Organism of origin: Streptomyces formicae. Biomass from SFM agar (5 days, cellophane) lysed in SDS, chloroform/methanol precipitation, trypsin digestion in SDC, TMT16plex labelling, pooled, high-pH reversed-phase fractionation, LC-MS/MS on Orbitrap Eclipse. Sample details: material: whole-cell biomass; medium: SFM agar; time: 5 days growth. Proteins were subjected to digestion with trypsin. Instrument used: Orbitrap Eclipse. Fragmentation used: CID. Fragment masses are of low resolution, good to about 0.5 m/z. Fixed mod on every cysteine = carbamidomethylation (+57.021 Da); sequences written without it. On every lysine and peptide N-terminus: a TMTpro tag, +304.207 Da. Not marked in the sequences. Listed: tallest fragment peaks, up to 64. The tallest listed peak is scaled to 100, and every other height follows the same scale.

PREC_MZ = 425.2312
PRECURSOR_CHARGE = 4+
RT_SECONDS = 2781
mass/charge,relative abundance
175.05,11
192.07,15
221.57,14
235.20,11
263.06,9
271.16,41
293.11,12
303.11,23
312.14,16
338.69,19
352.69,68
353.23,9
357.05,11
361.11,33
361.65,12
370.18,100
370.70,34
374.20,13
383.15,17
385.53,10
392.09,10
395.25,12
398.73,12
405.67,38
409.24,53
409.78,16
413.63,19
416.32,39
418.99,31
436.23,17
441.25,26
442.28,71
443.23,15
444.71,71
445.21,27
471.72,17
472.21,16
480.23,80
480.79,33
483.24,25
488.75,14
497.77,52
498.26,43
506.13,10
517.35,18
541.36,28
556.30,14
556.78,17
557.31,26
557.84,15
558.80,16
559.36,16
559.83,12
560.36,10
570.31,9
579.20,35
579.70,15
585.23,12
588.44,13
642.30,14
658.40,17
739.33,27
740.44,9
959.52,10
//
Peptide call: HVYLAAPGSDAHR (99%)
Modifications: only the fixed ones
Calculated monoisotopic mass: 1696.8970 Da
Matched intensity: 58%
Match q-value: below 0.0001
Organism: Streptomyces formicae
Order not fixed by the main ion series: none
Labelled peaks: 370.18 [y7++], 480.23 [b6++], 442.28 [b1], 444.71 [b5++], 352.69 [b3++], 409.24 [b4++], 497.77 [y10++], 498.26 [y4], 271.16 [b2++ or y8+++], 405.67 [y8++], 579.20 [y11++], 541.36 [b2], 739.33 [y7], 557.31 [b8++], 441.25 [y9++], 658.40 [b10++], 383.15 [y3], 312.14 [y2], 443.23 [b1 13C], 192.07 [y3++], 642.30 [y6], 585.23 [y5], 293.11 [y5++], 175.05 [y1], 959.52 [b6], 740.44 [y7 13C]